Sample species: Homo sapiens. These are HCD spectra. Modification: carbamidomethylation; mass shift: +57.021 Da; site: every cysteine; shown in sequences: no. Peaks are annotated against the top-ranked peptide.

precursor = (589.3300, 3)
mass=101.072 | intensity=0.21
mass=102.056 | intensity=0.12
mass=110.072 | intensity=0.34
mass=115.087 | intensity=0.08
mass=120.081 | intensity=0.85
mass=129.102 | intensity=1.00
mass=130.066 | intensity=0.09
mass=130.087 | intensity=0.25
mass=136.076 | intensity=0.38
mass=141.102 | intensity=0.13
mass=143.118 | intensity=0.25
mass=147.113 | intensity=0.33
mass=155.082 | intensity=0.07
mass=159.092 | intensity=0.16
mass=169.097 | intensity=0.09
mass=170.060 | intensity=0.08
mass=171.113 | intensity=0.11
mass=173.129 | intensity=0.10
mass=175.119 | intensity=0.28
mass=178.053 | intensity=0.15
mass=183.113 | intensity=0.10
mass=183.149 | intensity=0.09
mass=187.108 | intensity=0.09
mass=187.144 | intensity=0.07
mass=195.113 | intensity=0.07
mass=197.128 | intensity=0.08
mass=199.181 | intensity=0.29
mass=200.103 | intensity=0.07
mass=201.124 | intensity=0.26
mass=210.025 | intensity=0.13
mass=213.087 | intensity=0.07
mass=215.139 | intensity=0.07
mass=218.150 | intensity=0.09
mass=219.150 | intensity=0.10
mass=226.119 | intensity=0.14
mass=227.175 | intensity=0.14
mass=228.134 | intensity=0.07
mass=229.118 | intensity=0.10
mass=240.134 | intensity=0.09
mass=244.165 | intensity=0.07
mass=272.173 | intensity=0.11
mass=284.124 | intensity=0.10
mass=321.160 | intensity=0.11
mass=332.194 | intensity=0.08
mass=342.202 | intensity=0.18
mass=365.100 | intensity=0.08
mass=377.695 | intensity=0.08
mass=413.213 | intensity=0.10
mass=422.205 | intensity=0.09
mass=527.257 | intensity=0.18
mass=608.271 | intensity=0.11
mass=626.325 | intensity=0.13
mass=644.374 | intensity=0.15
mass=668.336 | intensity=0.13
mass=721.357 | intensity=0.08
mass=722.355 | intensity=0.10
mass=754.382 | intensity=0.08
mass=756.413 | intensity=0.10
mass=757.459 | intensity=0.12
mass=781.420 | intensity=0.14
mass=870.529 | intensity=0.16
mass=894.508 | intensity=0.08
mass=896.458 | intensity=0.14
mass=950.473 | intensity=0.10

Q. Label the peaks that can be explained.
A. y1 (147.113), y2 (218.150), y3 (332.194), y6 (644.374), y7 (757.459), y8 (870.529), b5 (527.257), b6 (626.325), b7 (754.382), b7++ (377.695), b8++ (413.213), b9 (896.458), y1-H2O (129.102), y1-NH3 (130.087), y2-NH3 (201.124), internal-DPA (284.124), imm. Q (101.072)

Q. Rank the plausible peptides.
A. SRDPAVQAAILAQLNAK (90%)

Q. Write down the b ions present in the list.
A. b5, b6, b7, b8 and b9.